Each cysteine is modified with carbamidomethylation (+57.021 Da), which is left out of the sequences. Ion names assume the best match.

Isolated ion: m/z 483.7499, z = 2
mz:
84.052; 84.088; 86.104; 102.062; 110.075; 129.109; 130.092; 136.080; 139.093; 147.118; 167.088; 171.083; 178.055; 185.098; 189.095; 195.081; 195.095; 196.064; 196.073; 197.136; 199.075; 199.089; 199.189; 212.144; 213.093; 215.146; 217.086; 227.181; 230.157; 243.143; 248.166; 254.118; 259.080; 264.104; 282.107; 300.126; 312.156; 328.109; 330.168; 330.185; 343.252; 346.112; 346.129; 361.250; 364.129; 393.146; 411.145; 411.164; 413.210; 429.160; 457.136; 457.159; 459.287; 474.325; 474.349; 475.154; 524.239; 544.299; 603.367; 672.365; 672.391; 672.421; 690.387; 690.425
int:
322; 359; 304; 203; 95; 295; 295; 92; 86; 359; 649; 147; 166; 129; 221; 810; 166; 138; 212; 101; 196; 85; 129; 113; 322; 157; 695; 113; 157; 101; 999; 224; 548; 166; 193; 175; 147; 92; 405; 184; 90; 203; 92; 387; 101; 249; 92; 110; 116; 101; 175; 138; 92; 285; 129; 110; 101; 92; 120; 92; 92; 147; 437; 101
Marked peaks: 361.250 y3 +LTK; 474.325 y4 +L; 603.367 y5 +E; 672.391 y6-H2O; 346.112 b3-H2O; 429.160 b4-CH4SO; 475.154 b4-H2O
Best match: EM[Oxidation]SELLTK
How sure: very likely
Alternative assignments: n/a
Formula: C40H71N9O16S | Theoretical neutral mass: 965.4739 Da | Error: +11.7 ppm | Cleavages seen: 3 of 7

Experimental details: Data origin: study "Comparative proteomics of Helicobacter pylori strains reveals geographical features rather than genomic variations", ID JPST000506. Experimental condition: organism: Helicobacter pylori. Cleaved with trypsin.